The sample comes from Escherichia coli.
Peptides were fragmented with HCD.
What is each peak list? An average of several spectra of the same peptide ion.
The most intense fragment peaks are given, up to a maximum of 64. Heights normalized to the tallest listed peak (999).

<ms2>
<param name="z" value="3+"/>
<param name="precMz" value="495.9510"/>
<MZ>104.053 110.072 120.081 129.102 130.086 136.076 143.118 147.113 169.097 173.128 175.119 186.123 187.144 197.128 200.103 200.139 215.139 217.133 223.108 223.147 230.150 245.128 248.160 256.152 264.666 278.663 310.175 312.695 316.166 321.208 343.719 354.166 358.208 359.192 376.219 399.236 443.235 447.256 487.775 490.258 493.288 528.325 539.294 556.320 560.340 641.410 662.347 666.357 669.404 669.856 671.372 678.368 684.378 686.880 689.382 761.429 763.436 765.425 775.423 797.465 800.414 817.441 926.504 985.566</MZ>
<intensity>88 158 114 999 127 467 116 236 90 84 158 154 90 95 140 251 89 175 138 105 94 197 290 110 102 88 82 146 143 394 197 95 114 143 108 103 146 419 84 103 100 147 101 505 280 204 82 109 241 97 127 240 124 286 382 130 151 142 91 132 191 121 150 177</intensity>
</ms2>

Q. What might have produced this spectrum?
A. ISRAQLQEIAQTK, probability 99%

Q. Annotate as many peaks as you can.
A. 129.102 -> y1-H2O | 556.320 -> b5 | 447.256 -> y4 | 689.382 -> y6 | 248.160 -> y2 | 686.880 -> y12(2+) | 560.340 -> y5 | 669.404 -> b6 | 678.368 -> y12-NH3(2+) | 147.113 -> y1 | 641.410 -> a6 | 800.414 -> y7-NH3 | 926.504 -> b8 | 528.325 -> a5 | 443.235 -> SRAQ internal | 359.192 -> y3-NH3 | 200.103 -> AQ internal | 797.465 -> b7 | 130.086 -> y1-NH3 | 671.372 -> y6-H2O | 817.441 -> y7 | 358.208 -> y3-H2O | 376.219 -> y3 | 399.236 -> b7(2+) | 539.294 -> b5-NH3 | 230.150 -> y2-H2O | 278.663 -> b5(2+) | 173.128 -> a2

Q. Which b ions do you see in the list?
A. b5, b6, b7 and b8.

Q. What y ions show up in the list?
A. y1, y2, y3, y4, y5, y6, y7 and y12.